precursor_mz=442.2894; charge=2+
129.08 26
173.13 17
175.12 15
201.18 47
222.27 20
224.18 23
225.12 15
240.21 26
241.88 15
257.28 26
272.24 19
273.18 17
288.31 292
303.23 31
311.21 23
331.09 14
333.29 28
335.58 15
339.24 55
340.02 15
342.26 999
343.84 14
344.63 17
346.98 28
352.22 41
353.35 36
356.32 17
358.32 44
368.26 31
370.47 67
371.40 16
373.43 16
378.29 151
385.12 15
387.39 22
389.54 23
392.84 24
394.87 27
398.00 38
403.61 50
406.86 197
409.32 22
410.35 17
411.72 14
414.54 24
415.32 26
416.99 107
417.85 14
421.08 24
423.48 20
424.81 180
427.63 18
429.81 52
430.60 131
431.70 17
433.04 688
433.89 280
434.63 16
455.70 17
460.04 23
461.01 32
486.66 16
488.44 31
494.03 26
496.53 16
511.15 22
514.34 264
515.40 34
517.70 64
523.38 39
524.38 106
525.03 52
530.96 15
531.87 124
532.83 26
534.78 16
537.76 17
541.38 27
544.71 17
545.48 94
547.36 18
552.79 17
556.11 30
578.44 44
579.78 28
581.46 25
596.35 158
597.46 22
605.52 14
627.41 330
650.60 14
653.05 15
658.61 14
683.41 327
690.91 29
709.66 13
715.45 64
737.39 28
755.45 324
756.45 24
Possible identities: {"KKLPEIR": "confident"}
Formula: C40H74N12O10 | Theoretical neutral mass: 882.5651 Da | Error: -0.9 ppm | Matched intensity: 50% | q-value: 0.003 | Neutral mass: 882.564 Da | Residues the ladder does not order: P4-E5, I6-R7
Marked peaks: 288.31 -> y2; 514.34 -> y4; 627.41 -> y5; 755.45 -> y6; 378.29 -> y6++; 257.28 -> b2; 596.35 -> b5; 240.21 -> b2-NH3; 352.22 -> b3-H2O; 578.44 -> b5-H2O; 342.26 -> a3; 433.04 -> prec-H2O++; 515.40 -> y4 isotope; 597.46 -> b5 isotope; 756.45 -> y6 isotope

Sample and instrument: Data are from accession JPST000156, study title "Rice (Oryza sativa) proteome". The sample was prepared from Oryza sativa. Digestion of the proteins employed trypsin. Run on LTQ Orbitrap. The fragment scans are low resolution (about ±0.5 m/z).